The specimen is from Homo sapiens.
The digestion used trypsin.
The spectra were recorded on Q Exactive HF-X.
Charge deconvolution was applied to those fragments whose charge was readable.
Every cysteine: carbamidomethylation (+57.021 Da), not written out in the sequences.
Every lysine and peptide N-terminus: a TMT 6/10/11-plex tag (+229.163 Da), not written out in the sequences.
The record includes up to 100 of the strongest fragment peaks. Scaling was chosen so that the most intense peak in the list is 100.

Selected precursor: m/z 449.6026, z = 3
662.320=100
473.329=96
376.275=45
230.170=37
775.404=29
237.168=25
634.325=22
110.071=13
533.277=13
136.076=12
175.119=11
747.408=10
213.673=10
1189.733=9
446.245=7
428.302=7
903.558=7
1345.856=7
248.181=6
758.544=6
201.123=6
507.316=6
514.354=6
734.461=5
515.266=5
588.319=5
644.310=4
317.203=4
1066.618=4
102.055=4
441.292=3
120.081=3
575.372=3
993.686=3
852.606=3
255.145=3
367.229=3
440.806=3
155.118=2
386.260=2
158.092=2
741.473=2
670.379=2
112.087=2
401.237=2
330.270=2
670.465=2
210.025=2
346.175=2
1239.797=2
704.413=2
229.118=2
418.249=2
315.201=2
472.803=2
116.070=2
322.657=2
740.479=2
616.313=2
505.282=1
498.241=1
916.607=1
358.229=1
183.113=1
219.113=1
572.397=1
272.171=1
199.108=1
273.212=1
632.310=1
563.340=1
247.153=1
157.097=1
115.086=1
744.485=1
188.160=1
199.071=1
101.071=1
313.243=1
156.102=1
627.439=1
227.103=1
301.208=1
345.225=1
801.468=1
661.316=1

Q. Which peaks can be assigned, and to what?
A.
102.055  E immonium
230.170  cleaved tag
237.168  y(2)^2
317.203  b(1)
376.275  y(1)
418.249  a(2)
446.245  b(2)
473.329  y(2)
505.282  a(3)
515.266  b(3)-H2O
533.277  b(3)
572.397  y(3)
634.325  a(4)
644.310  b(4)-H2O
662.320  b(4)
747.408  a(5)
775.404  b(5)

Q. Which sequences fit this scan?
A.
#1 SESEIVPK: very high, 99%

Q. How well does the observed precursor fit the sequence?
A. +0.1 ppm, based on a calculated m/z of 449.6026.

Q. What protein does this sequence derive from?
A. HBS1-like protein (HBS1L, Q9Y450), residues 154 to 161.

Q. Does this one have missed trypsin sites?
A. None present.

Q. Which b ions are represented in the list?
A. b1, b2, b3, b4 and b5.